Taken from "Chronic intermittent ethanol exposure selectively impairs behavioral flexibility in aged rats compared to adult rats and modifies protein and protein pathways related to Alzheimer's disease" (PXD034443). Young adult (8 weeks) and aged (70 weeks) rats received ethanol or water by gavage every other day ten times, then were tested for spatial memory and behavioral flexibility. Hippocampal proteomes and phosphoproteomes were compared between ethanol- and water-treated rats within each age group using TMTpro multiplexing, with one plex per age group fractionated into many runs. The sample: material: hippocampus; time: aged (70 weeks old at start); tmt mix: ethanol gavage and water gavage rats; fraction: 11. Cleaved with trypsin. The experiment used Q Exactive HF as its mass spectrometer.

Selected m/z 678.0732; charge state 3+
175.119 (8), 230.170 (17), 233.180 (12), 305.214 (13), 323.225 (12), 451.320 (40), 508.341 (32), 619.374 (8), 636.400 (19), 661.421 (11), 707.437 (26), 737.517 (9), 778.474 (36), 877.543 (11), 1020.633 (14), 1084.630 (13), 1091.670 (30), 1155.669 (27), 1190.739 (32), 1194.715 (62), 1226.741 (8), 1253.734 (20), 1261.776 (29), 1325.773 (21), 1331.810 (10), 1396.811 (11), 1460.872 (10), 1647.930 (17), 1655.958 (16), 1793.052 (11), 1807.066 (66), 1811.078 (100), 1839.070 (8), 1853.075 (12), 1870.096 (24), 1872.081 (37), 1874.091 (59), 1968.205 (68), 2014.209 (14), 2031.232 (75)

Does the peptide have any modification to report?
Yes; a TMTpro tag on the N-terminus, a TMTpro tag on K1, oxidation on M3 and a TMTpro tag on K11.

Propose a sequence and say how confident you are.
[TMTpro]-K[TMTpro]AM[Oxidation]EAVAAQGK[TMTpro] (prob. 0.99)

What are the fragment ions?
451.320 = y1 | 508.341 = y2 | 636.400 = y3 | 707.437 = y4 | 778.474 = y5 | 877.543 = y6 | 737.517 = b1 | 1084.630 = b4 | 1155.669 = b5 | 1325.773 = b7 | 1396.811 = b8 | 619.374 = y3-NH3 | 1020.633 = b4-CH4SO | 1091.670 = b5-CH4SO | 1190.739 = b6-CH4SO | 1261.776 = b7-CH4SO | 1460.872 = b9-CH4SO | 305.214 = whole tag

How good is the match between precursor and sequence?
Calculated m/z 678.0729 implies an error of +0.5 ppm.

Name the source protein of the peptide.
Phosphoglycerate mutase 2 (Pgam2, P16290), residues 241 to 251; it is shared, with other genes numbering 1.